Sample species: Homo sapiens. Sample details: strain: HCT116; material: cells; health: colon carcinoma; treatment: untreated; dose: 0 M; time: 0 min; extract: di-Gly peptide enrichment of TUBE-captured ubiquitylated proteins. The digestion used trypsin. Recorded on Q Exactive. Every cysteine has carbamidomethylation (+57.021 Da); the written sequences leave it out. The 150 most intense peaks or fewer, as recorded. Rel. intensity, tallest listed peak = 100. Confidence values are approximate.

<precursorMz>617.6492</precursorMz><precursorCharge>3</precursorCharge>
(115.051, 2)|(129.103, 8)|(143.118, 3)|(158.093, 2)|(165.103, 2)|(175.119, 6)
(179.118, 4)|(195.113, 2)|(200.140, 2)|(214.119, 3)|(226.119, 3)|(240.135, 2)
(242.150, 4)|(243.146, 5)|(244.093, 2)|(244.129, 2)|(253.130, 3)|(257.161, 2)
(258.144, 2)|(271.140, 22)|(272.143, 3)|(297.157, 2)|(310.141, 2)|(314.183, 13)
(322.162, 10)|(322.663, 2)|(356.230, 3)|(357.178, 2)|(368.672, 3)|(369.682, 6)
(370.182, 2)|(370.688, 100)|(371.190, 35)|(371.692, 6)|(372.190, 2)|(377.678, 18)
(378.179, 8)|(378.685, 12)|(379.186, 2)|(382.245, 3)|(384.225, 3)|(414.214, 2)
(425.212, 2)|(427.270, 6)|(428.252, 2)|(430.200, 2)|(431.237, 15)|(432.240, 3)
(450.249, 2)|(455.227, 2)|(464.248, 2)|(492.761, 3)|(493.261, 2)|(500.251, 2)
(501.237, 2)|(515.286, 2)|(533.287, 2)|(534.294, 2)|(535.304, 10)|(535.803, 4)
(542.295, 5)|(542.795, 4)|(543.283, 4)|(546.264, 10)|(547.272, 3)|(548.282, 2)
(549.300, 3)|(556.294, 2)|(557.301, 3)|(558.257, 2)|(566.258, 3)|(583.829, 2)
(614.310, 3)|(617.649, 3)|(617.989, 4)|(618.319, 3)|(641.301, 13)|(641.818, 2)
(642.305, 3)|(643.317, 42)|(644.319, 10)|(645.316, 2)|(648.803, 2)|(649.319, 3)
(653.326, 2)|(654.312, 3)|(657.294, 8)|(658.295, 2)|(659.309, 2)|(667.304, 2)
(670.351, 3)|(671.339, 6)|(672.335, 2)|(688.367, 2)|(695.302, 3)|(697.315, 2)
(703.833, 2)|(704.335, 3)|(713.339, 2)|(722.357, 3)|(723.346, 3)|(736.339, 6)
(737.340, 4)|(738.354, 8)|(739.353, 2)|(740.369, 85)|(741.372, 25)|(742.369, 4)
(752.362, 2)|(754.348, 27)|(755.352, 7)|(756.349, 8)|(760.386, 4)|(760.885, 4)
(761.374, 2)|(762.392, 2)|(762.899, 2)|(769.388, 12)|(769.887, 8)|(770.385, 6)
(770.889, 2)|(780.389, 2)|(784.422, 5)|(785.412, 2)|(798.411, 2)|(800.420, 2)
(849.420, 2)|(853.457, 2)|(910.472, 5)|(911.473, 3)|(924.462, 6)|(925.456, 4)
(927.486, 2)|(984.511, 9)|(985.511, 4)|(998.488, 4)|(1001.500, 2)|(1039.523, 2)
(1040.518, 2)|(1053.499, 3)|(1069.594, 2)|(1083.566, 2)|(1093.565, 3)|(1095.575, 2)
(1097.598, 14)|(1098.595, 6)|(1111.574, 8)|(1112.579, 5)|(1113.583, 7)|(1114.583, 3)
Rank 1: ALK[GG]ANNTGGGLPAAGPGDR (60%)
Assigned peaks: y8^2 at 370.688 | y8 at 740.369 | y7 at 643.317 | y8^2 isotope at 371.190 | y8 isotope at 741.372 | int K[GG]A at 314.183 | y7 isotope at 644.319 | y7^2 at 322.162 | b11 at 1111.574 | y1 at 175.119 | b9-NH3 at 924.462 | b3 at 427.270 | y8^2 2nd isotope at 371.692 | y10 at 910.472 | b11 isotope at 1112.579 | y8 2nd isotope at 742.369 | b10 at 998.488 | y16-NH3^2 at 704.335 | y8-NH3 at 723.346 | b11-H2O at 1093.565 | y8-H2O at 722.357 | y10 isotope at 911.473 | int LK[GG] at 356.230 | int AGP at 226.119 | int PAA at 240.135 | y9 at 853.457 | y8^2 3rd isotope at 372.190 | y7^2 isotope at 322.663 | int PAAG at 297.157 | b7^2 at 414.214 | b11^2 at 556.294 | int GG at 115.051 | y16-H2O^2 at 703.833 | y5 at 501.237 | y1-NH3 at 158.093